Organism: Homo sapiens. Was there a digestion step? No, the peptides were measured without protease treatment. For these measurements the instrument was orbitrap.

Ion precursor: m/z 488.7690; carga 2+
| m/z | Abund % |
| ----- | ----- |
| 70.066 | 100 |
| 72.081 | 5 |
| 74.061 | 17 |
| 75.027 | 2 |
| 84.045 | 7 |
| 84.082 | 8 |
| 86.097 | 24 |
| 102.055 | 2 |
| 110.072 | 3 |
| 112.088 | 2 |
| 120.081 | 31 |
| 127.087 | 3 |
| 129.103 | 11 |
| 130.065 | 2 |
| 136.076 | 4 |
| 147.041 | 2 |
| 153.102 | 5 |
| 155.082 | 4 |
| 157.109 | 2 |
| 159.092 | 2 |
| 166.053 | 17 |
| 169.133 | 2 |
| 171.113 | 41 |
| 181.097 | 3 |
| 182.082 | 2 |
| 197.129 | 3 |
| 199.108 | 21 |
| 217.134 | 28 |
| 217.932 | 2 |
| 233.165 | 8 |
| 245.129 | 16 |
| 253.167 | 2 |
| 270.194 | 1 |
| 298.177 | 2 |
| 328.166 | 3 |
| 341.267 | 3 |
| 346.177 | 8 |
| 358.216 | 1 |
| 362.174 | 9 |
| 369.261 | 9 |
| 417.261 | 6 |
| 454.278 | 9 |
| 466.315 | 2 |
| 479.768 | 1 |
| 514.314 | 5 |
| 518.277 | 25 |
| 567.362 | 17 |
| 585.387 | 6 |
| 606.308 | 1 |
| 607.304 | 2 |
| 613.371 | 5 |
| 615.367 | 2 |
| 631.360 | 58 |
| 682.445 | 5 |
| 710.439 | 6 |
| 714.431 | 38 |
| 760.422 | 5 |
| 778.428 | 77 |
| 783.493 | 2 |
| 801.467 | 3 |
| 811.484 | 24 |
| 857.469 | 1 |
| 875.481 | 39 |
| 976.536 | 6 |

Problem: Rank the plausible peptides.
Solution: TPFIRPVM[+15.9949], 99%

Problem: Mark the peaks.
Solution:
70.066 → imm(P)
72.081 → imm(V)
74.061 → a1
86.097 → imm(L/I)
102.055 → y1-64
112.088 → imm(R-17)
120.081 → imm(F)
166.053 → y1
169.133 → PV-28 internal
171.113 → a2
181.097 → b2-18
197.129 → PV internal
199.108 → b2
217.134 → PF-28 internal
245.129 → PF internal
270.194 → IR internal
298.177 → y3-64
328.166 → b3-18
346.177 → b3
358.216 → PFI internal
362.174 → y3
417.261 → FIR internal
454.278 → y4-64
466.315 → IRPV internal
479.768 → parent-18^2+
514.314 → PFIR internal
518.277 → y4
567.362 → y5-64
615.367 → b5
631.360 → y5
710.439 → PFIRPV internal
714.431 → y6-64
778.428 → y6
783.493 → a7
811.484 → b7
875.481 → y7
976.536 → parent

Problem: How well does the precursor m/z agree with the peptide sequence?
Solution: Compared with the calculated m/z (488.7679), the error amounts to +2.3 ppm.